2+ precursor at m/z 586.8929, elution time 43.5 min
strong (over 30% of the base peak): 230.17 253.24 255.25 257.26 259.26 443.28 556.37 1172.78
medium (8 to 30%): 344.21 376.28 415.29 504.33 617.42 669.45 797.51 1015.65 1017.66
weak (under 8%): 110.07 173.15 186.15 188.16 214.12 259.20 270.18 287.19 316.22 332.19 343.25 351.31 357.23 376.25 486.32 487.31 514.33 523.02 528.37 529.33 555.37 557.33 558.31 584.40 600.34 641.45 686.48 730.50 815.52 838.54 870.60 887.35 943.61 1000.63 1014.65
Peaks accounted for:
376.28: y1
504.33: y2
617.42: y3
730.50: y4
415.29: y5++
287.19: b1
344.21: b2
443.28: b3
556.37: b4
669.45: b5
797.51: b6
486.32: y2-H2O
487.31: y2-NH3
259.20: a1
316.22: a2
528.37: a4
641.45: a5
1172.78: parent
270.18: internal-GVL
230.17: tag ion
Top candidate: (tmt)-GGVLIQK(tmt)
Match confidence: firm, 98%
Runners-up: nothing close
Mods: a TMT 6/10/11-plex tag on the N-terminus and a TMT 6/10/11-plex tag on K7
Molecular formula: C48[13C]8H99N11[15N]2O13
Error: +1.5 ppm
Intensity explained: 48%
Bond coverage: 6 of 6
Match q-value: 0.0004
Precursor neutral mass: 1171.771 Da
Order not fixed by the main ion series: none

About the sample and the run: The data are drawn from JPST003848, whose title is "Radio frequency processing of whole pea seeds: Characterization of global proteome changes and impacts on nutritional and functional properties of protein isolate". The sample under study is from Lathyrus oleraceus subsp. oleraceus. Recorded for this sample: material: seed protein isolate. Digestion protease: trypsin. Source instrument: Q Exactive.